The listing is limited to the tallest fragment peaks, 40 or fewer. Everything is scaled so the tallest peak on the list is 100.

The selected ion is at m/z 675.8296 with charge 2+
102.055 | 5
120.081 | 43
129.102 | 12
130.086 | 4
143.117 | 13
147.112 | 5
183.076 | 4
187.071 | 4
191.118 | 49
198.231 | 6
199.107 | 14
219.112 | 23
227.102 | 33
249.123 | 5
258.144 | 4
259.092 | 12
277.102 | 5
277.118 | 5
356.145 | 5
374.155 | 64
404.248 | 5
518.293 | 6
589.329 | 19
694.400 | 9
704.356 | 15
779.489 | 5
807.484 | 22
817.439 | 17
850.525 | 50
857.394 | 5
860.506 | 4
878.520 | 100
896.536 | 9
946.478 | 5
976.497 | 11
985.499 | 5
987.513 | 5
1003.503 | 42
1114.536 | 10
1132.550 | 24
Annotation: 147.112 (y1), 404.248 (y3), 518.293 (y4), 589.329 (y5), 704.356 (y6), 817.439 (y7), 946.478 (y8), 1003.503 (y9), 1132.550 (y10), 219.112 (b2), 129.102 (y1-H2O), 130.086 (y1-NH3), 258.144 (y2-H2O), 985.499 (y9-H2O), 1114.536 (y10-H2O), 191.118 (a2), 187.071 (internal EG), 249.123 (internal FE-CO), 277.118 (internal FE), 102.055 (imm. E), 120.081 (imm. F)
First choice: AFEGELDANKEK
Confidence: 99%
Also possible: none in contention
Formula: C58H91N15O22 | Intensity explained: 45% | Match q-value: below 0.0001 | Source protein: Spectrin beta chain (A0A3Q0KNV9) | Protein positions: 1323-1334 | Precursor neutral mass: 1349.645 Da | Order not fixed by the main ion series: A1-F2, K10-E11

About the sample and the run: Sampled organism(s): Schistosoma mansoni. The digesting enzyme was trypsin. The data come from Q Exactive HF.